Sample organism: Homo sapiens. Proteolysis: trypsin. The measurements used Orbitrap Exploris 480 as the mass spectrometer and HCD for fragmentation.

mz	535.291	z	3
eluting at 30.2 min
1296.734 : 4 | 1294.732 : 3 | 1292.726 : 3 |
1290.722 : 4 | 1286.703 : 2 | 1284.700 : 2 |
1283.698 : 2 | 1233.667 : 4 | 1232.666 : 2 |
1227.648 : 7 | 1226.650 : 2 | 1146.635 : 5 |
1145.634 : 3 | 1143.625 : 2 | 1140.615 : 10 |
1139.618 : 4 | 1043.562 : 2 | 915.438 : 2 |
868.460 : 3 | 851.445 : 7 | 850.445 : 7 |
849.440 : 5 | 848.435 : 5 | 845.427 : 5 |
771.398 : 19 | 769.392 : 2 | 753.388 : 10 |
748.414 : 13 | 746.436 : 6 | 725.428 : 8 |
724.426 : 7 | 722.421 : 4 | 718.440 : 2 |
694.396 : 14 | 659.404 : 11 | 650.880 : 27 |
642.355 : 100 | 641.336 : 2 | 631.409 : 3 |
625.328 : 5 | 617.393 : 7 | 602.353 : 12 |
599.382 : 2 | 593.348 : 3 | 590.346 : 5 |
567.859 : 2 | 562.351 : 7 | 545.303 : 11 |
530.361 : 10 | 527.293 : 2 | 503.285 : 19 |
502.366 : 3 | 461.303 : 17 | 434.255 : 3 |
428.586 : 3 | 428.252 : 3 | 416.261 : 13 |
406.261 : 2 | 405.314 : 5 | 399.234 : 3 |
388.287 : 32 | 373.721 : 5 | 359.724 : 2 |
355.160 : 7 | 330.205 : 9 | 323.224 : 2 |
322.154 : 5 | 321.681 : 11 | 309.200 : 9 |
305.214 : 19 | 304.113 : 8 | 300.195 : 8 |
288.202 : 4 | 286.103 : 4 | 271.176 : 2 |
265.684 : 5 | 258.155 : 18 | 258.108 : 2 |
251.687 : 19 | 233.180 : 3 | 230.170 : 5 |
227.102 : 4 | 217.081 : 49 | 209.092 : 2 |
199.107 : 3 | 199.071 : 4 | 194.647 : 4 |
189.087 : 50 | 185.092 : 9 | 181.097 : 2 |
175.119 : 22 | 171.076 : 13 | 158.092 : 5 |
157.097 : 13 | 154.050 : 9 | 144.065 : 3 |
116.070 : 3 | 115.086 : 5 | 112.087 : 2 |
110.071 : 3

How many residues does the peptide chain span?
Number of residues: 11.

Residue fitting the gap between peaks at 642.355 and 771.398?
They sit 129.043 apart, and that matches glutamate (E) (residue mass 129.043).

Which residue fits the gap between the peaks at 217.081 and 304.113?
The residue matching the gap of 87.032 is serine (S), residue mass 87.032.

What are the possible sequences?
SESPK[+304.2071]EPEQLR
Confidence: high, 99%

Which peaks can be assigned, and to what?
immonium R-NH3 = 112.087, internal SP-CO = 157.097, y1-NH3+ = 158.092, y1+ = 175.119, internal SP = 185.092, a2+ = 189.087, b2-H2O+ = 199.071, internal EP-CO = 199.107, internal EP-H2O = 209.092, b2+ = 217.081, internal EP = 227.102, internal EQ = 258.108, y2-NH3+ = 271.176, b3-H2O+ = 286.103, y2+ = 288.202, b3+ = 304.113, tag ion = 305.214, y5++ = 321.681, internal PEQ = 355.160, y3-NH3+ = 399.234, y3+ = 416.261, y8+++ = 434.255, internal PK[+304.2071]-CO = 502.366, y4-H2O+ = 527.293, internal PK[+304.2071] = 530.361, y4+ = 545.303, internal K[+304.2071]E = 562.351, y7-H2O++ = 593.348, internal SPK[+304.2071]-H2O = 599.382, y7++ = 602.353, internal SPK[+304.2071] = 617.393, y5-NH3+ = 625.328, y5+ = 642.355, y8++ = 650.880, internal PK[+304.2071]E = 659.404, y9++ = 694.396, internal ESPK[+304.2071] = 746.436, y6-H2O+ = 753.388, y6+ = 771.398